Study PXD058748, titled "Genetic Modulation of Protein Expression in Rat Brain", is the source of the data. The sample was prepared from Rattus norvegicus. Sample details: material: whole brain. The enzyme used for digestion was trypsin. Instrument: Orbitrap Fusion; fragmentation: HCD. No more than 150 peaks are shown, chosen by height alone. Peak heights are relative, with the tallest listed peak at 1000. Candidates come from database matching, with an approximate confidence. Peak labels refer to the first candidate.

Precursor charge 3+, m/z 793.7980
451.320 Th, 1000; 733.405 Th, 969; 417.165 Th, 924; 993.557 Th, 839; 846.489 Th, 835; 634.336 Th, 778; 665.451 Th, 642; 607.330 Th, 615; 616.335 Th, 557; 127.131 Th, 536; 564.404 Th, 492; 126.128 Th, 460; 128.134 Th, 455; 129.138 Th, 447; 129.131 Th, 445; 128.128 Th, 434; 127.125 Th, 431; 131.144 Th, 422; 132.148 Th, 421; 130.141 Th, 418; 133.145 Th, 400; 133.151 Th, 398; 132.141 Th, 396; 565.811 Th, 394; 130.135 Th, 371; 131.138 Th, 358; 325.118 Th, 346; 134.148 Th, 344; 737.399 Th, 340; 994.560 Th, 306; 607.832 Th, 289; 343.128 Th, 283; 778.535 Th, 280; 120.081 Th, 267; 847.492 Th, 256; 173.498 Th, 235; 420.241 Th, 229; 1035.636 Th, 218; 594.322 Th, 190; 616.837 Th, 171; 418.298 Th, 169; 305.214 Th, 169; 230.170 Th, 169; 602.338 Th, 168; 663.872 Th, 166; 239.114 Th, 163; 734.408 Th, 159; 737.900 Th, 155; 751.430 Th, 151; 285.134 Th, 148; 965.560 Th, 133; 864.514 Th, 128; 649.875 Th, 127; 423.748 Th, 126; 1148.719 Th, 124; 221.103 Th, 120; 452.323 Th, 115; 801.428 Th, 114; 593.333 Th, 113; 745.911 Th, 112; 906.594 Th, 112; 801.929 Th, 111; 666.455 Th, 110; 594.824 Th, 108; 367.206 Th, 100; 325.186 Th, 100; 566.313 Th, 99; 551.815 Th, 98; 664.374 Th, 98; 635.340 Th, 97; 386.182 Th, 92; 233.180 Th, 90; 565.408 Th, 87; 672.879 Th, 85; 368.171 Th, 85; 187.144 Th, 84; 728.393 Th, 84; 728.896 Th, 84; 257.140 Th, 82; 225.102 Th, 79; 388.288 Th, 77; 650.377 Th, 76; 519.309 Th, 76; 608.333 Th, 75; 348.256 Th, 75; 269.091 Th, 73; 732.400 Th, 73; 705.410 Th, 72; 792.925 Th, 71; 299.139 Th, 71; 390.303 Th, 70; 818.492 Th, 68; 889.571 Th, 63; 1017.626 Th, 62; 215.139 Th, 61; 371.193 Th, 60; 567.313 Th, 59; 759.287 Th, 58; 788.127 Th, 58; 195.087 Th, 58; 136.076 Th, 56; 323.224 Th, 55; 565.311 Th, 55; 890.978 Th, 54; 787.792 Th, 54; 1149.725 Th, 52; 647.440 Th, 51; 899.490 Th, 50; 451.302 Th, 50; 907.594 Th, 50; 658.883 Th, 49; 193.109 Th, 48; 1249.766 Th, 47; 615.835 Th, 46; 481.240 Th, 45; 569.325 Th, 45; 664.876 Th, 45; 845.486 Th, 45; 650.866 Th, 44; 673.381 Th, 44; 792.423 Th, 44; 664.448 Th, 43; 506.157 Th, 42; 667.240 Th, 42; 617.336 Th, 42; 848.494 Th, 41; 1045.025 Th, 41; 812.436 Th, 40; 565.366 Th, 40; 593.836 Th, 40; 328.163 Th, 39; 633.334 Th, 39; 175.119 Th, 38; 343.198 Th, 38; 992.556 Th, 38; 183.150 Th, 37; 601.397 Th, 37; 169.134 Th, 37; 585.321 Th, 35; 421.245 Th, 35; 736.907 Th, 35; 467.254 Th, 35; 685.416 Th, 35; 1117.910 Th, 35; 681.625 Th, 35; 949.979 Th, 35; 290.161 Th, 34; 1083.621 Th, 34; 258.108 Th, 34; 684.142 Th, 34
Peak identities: y1 451.320, y2 564.404, y3 665.451, y4 778.535, y5 906.594, y6 1035.636, y7 1148.719, y8 1249.766, b1 420.241, b2 519.309, b3 634.336, b4 733.405, b5 846.489, b6 993.557, b7^2 565.811, b8^2 616.335, b9^2 672.879, b10^2 737.399, b11^2 801.428, y3-H2O 647.440, y5-NH3 889.571, y6-H2O 1017.626, y12-H2O^2 864.514, b8-H2O^2 607.330, b9-H2O^2 663.872, b10-H2O^2 728.393, b13-H2O^2 899.490, a4 705.410, a5 818.492, a6 965.560, precursor-H2O^3 787.792, internal TI-CO 187.144, internal TI 215.139, internal HT-H2O 221.103, internal HT 239.114, internal FH-CO 257.140, internal EQ 258.108, internal FH 285.134, internal QLT-H2O 325.186, internal QLT 343.198, internal FHT-H2O 368.171, internal IEQ 371.193, internal FHT 386.182, internal HTIE 481.240, imm. F 120.081, whole tag 305.214, reporter ion 126.128, reporter ion 127.125, reporter ion 127.131, reporter ion 128.128, reporter ion 128.134, reporter ion 129.131, reporter ion 129.138, reporter ion 130.135, reporter ion 130.141, reporter ion 131.138, reporter ion 131.144, reporter ion 132.141, reporter ion 132.148, reporter ion 133.145, reporter ion 133.151, reporter ion 134.148, b1 iso1 421.245, y1 iso1 452.323, y2 iso1 565.408, b7^2 iso1 566.313, b8-H2O^2 iso1 607.832, b8-H2O^2 iso2 608.333, b8^2 iso1 616.837, b8^2 iso2 617.336, b3 iso1 635.340, b9-H2O^2 iso1 664.374, b9-H2O^2 iso2 664.876, y3 iso1 666.455, b9^2 iso1 673.381, b10-H2O^2 iso1 728.896, b4 iso1 734.408, b10^2 iso1 737.900, precursor-H2O^3 iso1 788.127, b11^2 iso1 801.929, b5 iso1 847.492, b5 iso2 848.494, y5 iso1 907.594, b6 iso1 994.560, y7 iso1 1149.725
Top hit: (tmtpro)-DVDVIFHTIEQLTIK(tmtpro) (prob. 99%)
Chemical formula: C97[13C]14H181N21[15N]4O31
Monoisotopic mass: 2378.3706 Da
Mass error: +0.6 ppm
Bonds covered: 14 of 14
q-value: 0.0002
Organism: Rattus norvegicus
Observed mass: 2378.372 Da